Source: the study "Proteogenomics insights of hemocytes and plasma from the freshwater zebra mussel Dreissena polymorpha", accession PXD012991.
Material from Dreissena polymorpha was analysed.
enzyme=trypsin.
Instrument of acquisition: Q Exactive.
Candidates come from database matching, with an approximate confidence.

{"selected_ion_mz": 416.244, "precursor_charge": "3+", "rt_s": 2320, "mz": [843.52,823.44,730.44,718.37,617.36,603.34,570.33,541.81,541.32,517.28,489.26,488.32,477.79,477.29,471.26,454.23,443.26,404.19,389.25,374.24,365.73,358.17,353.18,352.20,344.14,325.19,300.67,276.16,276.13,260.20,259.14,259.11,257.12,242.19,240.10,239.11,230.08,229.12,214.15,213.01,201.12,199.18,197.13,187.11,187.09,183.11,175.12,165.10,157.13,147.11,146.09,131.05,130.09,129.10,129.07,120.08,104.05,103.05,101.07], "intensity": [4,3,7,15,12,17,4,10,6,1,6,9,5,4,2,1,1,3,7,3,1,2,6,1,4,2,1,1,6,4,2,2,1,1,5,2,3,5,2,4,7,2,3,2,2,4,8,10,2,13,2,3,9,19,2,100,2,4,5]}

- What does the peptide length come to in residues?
  Peptide length = 10 residues.

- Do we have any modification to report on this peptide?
  No modification to report.

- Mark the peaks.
  101.07,immonium Q
120.08,immonium F
129.10,y1-H2O+
130.09,y1-NH3+
147.11,y1+
230.08,int. DN
242.19,y2-H2O+
257.12,int. QQ
259.11,b2-NH3+
260.20,y2+
276.13,b2+
300.67,y5-NH3++
358.17,int. KDN
365.73,y6++
374.24,y3+
404.19,b3+
471.26,y4-H2O+
477.29,y8-H2O++
477.79,y8-NH3++
489.26,y4+
517.28,b4+
541.32,y9-H2O++
541.81,y9-NH3++
617.36,y5+
730.44,y6+
843.52,y7+

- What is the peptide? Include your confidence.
  FQQLIKDNIK [99%]